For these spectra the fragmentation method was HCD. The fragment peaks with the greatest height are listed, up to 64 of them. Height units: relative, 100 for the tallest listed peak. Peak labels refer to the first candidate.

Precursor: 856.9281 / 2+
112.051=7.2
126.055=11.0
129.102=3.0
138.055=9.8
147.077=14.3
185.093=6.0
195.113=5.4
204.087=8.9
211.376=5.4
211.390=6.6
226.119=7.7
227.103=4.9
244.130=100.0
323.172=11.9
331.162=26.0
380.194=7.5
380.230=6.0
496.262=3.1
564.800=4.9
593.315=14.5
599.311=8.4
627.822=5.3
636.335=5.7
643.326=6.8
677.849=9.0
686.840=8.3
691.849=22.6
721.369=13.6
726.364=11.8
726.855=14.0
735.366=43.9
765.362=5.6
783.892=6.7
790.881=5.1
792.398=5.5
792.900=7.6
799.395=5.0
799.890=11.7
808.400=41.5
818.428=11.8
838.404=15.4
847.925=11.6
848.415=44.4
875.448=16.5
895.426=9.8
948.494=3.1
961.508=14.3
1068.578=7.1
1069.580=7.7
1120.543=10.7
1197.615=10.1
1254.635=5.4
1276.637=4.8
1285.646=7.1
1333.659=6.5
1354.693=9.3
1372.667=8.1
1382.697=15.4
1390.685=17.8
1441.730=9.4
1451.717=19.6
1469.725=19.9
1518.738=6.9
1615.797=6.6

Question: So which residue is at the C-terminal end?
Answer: Q = glutamine.

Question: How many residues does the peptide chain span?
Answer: 17 residues long.

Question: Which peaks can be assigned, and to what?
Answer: 147.077 is y1 | 244.130 is y2 | 331.162 is y3 | 838.404 is y8 | 895.426 is y9 | 1120.543 is y11 | 1276.637 is y12 | 1333.659 is y13 | 1390.685 is y14 | 1518.738 is y15 | 1615.797 is y16 | 808.400 is y16^2 | 195.113 is b2 | 323.172 is b3 | 380.194 is b4 | 593.315 is b6 | 818.428 is b8 | 875.448 is b9 | 1197.615 is b12 | 599.311 is b12^2 | 1254.635 is b13 | 627.822 is b13^2 | 1382.697 is b14 | 691.849 is b14^2 | 1469.725 is b15 | 735.366 is b15^2 | 783.892 is b16^2 | 226.119 is y2-H2O | 227.103 is y2-NH3 | 1372.667 is y14-H2O | 686.840 is y14-H2O^2 | 799.395 is y16-H2O^2 | 799.890 is y16-NH3^2 | 1451.717 is b15-H2O | 726.364 is b15-H2O^2 | 726.855 is b15-NH3^2 | 1354.693 is a14 | 1441.730 is a15 | 847.925 is prec-H2O^2 | 848.415 is prec-NH3^2 | 185.093 is int. SP | 496.262 is int. PQGGR

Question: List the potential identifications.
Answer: PPQGGRPQGPPQGQSPQ, firm

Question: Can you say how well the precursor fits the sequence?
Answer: By calculation the m/z is 856.9268, which means an error of +1.5 ppm.

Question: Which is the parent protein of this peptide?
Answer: Salivary acidic proline-rich phosphoprotein 1/2 (PRH1, P02810), residues 150 to 166.